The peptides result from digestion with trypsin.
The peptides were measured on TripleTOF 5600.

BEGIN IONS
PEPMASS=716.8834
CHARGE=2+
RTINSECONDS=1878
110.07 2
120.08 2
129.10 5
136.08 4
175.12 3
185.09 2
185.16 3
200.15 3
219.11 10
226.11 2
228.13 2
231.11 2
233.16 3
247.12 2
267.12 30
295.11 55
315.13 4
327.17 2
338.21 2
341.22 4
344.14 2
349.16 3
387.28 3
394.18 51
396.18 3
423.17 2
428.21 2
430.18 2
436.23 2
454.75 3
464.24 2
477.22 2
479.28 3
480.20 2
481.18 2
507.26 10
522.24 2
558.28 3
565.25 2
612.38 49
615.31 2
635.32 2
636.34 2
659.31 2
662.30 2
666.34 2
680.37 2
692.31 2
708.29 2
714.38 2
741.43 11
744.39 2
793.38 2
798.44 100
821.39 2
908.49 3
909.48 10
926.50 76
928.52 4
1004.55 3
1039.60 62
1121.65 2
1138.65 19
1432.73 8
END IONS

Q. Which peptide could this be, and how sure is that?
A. YMVIQGEPGAVIR
Match probability: 99%

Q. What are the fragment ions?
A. 136.08 (imm. Y); 175.12 (y1); 267.12 (a2); 295.11 (b2); 315.13 (QGE internal); 341.22 (VIQ internal); 387.28 (y3); 394.18 (b3); 428.21 (IQGE internal); 454.75 (y9-H2O²⁺); 507.26 (b4); 612.38 (y6); 635.32 (b5); 741.43 (y7); 798.44 (y8); 821.39 (b7); 908.49 (y9-H2O); 909.48 (y9-NH3); 926.50 (y9); 1039.60 (y10); 1121.65 (y11-NH3); 1138.65 (y11)